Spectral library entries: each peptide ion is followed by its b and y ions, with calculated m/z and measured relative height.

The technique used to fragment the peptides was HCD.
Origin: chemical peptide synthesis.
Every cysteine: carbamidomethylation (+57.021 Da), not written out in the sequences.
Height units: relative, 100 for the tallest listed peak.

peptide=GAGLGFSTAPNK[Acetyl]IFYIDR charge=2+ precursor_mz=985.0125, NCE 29
175.119 | 13 [y(1)] / 186.087 | 10 [b(3)] / 290.146 | 9 [y(2)] / 299.171 | 5 [b(4)]
356.193 | 5 [b(5)] / 403.230 | 9 [y(3)] / 503.261 | 5 [b(6)] / 566.293 | 15 [y(4)]
590.293 | 3 [b(7)] / 604.327 | 12 [y(9)(2+)] / 639.846 | 3 [y(10)(2+)] / 713.362 | 23 [y(5)]
762.378 | 3 [b(9)] / 826.446 | 10 [y(6)] / 996.551 | 3 [y(7)] / 1110.594 | 3 [y(8)]
1207.647 | 100 [y(9)] / 1278.684 | 28 [y(10)] / 1379.732 | 22 [y(11)] / 1466.764 | 28 [y(12)]
1613.832 | 5 [y(13)] / 1670.854 | 9 [y(14)]

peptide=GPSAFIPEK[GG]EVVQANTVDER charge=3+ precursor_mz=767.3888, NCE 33
155.081 | 21 [b(2)] / 175.119 | 16 [y(1)] / 242.114 | 25 [b(3)] / 304.162 | 87 [y(2)]
313.151 | 14 [b(4)] / 419.188 | 18 [y(3)] / 460.219 | 27 [b(5)] / 518.257 | 13 [y(4)]
573.303 | 26 [b(6)] / 619.305 | 19 [y(5)] / 670.356 | 4 [b(7)] / 733.348 | 46 [y(6)]
751.384 | 8 [y(12)(2+)] / 799.398 | 3 [b(8)] / 804.385 | 87 [y(7)] / 864.432 | 79 [y(14)(2+)]
920.974 | 9 [y(15)(2+)] / 932.443 | 100 [y(8)] / 1031.512 | 85 [y(9)] / 1130.580 | 39 [y(10)]
1170.579 | 7 [b(10)] / 1259.623 | 34 [y(11)] / 1269.647 | 4 [b(11)] / 1501.760 | 6 [y(12)]
1727.856 | 8 [y(14)]

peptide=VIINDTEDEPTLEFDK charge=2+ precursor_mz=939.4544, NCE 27
147.113 | 5 [y(1)] / 213.160 | 100 [b(2)] / 262.140 | 13 [y(2)] / 326.244 | 17 [b(3)]
409.208 | 33 [y(3)] / 440.287 | 7 [b(4)] / 538.251 | 31 [y(4)] / 555.314 | 11 [b(5)]
651.335 | 10 [y(5)] / 656.361 | 4 [b(6)] / 662.301 | 2 [y(11)(2+)] / 752.383 | 4 [y(6)]
776.836 | 6 [y(13)(2+)] / 785.404 | 3 [b(7)] / 833.378 | 23 [y(14)(2+)] / 849.435 | 79 [y(7)]
889.920 | 2 [y(15)(2+)] / 900.431 | 5 [b(8)] / 978.478 | 27 [y(8)] / 1029.474 | 6 [b(9)]
1093.505 | 49 [y(9)] / 1222.547 | 41 [y(10)] / 1227.574 | 1 [b(11)] / 1323.595 | 46 [y(11)]
1340.658 | 1 [b(12)] / 1438.622 | 43 [y(12)] / 1469.701 | 2 [b(13)] / 1552.665 | 71 [y(13)]
1665.749 | 32 [y(14)]

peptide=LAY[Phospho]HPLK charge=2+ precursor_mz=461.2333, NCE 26
147.113 | 28 [y(1)] / 185.128 | 29 [b(2)] / 260.197 | 4 [y(2)] / 357.250 | 41 [y(3)]
369.173 | 18 [y(5)(2+)] / 388.181 | 1 [b(6)(2+)] / 404.691 | 61 [y(6)(2+)] / 428.158 | 15 [b(3)]
494.309 | 11 [y(4)] / 565.217 | 25 [b(4)] / 662.270 | 11 [b(5)] / 737.338 | 90 [y(5)]
775.354 | 25 [b(6)] / 808.375 | 100 [y(6)]

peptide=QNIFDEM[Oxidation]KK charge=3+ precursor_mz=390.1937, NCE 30
147.113 | 33 [y(1)] / 211.625 | 10 [y(3)(2+)] / 243.109 | 11 [b(2)] / 275.208 | 27 [y(2)]
333.660 | 76 [y(5)(2+)] / 356.193 | 7 [b(3)] / 407.194 | 98 [y(6)(2+)] / 422.243 | 34 [y(3)]
463.736 | 15 [y(7)(2+)] / 511.734 | 3 [b(8)(2+)] / 551.286 | 45 [y(4)] / 666.313 | 100 [y(5)]
813.381 | 53 [y(6)]

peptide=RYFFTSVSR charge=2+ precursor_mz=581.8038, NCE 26
175.119 | 91 [y(1)] / 275.153 | 6 [y(5)(2+)] / 448.251 | 7 [y(4)] / 549.299 | 9 [y(5)]
696.367 | 15 [y(6)] / 715.356 | 16 [b(5)] / 802.388 | 25 [b(6)] / 843.436 | 33 [y(7)]
901.457 | 55 [b(7)] / 988.489 | 69 [b(8)] / 1006.499 | 100 [y(8)]

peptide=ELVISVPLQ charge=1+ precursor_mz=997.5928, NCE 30
147.076 | 25 [y(1)] / 243.134 | 30 [b(2)] / 260.160 | 15 [y(2)] / 342.202 | 59 [b(3)]
357.213 | 100 [y(3)] / 455.286 | 10 [b(4)] / 456.282 | 10 [y(4)] / 542.318 | 7 [b(5)]

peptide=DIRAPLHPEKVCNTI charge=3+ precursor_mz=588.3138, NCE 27
132.102 | 10 [y(1)] / 233.150 | 24 [y(2)] / 277.158 | 3 [b(5)(2+)] / 347.193 | 2 [y(3)]
402.230 | 100 [b(7)(2+)] / 456.257 | 2 [b(4)] / 480.745 | 83 [y(8)(2+)] / 507.223 | 5 [y(4)]
515.277 | 6 [b(9)(2+)] / 549.274 | 10 [y(9)(2+)] / 579.325 | 10 [b(10)(2+)] / 628.859 | 8 [b(11)(2+)]
654.342 | 2 [y(11)(2+)] / 666.393 | 65 [b(6)] / 689.861 | 3 [y(12)(2+)] / 708.874 | 16 [b(12)(2+)]
734.387 | 5 [y(6)] / 765.896 | 25 [b(13)(2+)] / 803.452 | 56 [b(7)] / 816.420 | 25 [b(14)(2+)]
863.429 | 3 [y(7)] / 960.482 | 60 [y(8)]

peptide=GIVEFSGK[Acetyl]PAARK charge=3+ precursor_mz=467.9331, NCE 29
147.113 | 5 [y(1)] / 171.113 | 29 [b(2)] / 270.181 | 9 [b(3)] / 271.674 | 5 [y(5)(2+)]
303.214 | 1 [y(2)] / 356.727 | 3 [y(6)(2+)] / 374.251 | 3 [y(3)] / 385.238 | 7 [y(7)(2+)]
399.224 | 2 [b(4)] / 428.754 | 24 [y(8)(2+)] / 445.288 | 4 [y(4)] / 502.288 | 65 [y(9)(2+)]
542.341 | 100 [y(5)] / 566.809 | 38 [y(10)(2+)] / 616.343 | 43 [y(11)(2+)] / 712.446 | 4 [y(6)]
769.468 | 17 [y(7)] / 856.500 | 28 [y(8)] / 1003.568 | 18 [y(9)]

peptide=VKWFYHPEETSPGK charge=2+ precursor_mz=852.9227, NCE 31
147.113 | 7 [y(1)] / 204.134 | 7 [y(2)] / 228.171 | 13 [b(2)] / 301.187 | 54 [y(3)]
388.219 | 9 [y(4)] / 414.250 | 15 [b(3)] / 489.267 | 7 [y(5)] / 491.235 | 3 [y(9)(2+)]
561.318 | 5 [b(4)] / 572.767 | 2 [y(10)(2+)] / 618.309 | 4 [y(6)] / 646.301 | 7 [y(11)(2+)]
724.382 | 10 [b(5)] / 739.341 | 58 [y(12)(2+)] / 747.352 | 5 [y(7)] / 803.388 | 14 [y(13)(2+)]
844.405 | 100 [y(8)] / 861.441 | 37 [b(6)] / 981.464 | 30 [y(9)] / 1087.536 | 1 [b(8)]
1144.527 | 24 [y(10)] / 1216.579 | 3 [b(9)] / 1291.595 | 22 [y(11)] / 1317.626 | 3 [b(10)]
1404.658 | 13 [b(11)] / 1477.675 | 14 [y(12)]

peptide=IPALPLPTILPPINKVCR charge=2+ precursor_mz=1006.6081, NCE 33
175.119 | 6 [y(1)] / 211.144 | 26 [b(2)] / 282.181 | 100 [b(3)] / 335.150 | 2 [y(2)]
395.265 | 26 [b(4)] / 434.218 | 2 [y(3)] / 492.318 | 18 [b(5)] / 562.313 | 2 [y(4)]
605.402 | 14 [b(6)] / 676.356 | 2 [y(5)] / 704.411 | 17 [y(12)(2+)] / 760.953 | 1 [y(13)(2+)]
803.503 | 2 [b(8)] / 809.479 | 10 [y(14)(2+)] / 886.493 | 5 [y(7)] / 916.587 | 2 [b(9)]
950.066 | 3 [y(17)(2+)] / 983.545 | 74 [y(8)] / 1029.671 | 2 [b(10)] / 1096.630 | 19 [y(9)]
1209.714 | 5 [y(10)] / 1310.761 | 5 [y(11)] / 1407.814 | 59 [y(12)] / 1520.898 | 6 [y(13)]
1617.951 | 44 [y(14)] / 1802.072 | 2 [y(16)]

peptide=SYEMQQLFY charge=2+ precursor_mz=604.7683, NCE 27
182.081 | 100 [y(1)] / 251.103 | 16 [b(2)] / 329.150 | 67 [y(2)] / 380.145 | 19 [b(3)]
511.186 | 8 [b(4)] / 570.292 | 6 [y(4)] / 639.244 | 10 [b(5)] / 767.303 | 32 [b(6)]
880.387 | 42 [b(7)] / 1027.455 | 10 [b(8)]